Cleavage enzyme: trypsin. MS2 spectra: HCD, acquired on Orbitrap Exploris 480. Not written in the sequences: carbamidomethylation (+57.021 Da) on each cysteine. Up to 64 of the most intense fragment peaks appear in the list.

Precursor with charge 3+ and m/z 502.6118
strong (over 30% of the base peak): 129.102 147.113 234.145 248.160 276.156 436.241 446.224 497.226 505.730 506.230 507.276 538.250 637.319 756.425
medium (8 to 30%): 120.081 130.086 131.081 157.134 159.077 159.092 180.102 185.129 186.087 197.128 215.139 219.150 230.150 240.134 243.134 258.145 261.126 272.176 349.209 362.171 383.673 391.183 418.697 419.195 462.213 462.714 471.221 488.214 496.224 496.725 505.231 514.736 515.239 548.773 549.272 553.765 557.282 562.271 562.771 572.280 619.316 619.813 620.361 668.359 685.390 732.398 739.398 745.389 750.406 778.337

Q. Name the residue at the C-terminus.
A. K, lysine.

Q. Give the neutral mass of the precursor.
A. 1504.814 Da, found by subtracting 1.00728 from the m/z and multiplying the difference by 3.

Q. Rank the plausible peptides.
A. KLIESNAIVFDEK, probability 0.99

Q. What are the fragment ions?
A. y1 = 147.113, y2 = 276.156, y3 = 391.183, y4 = 538.250, y5 = 637.319, y6 = 750.406, b6 = 685.390, b7 = 756.425, y1-H2O = 129.102, y1-NH3 = 130.086, y2-H2O = 258.145, y6-H2O = 732.398, b4-NH3(2+) = 234.145, b6-NH3 = 668.359, b7-NH3 = 739.398, internal-VFD = 362.171, imm F = 120.081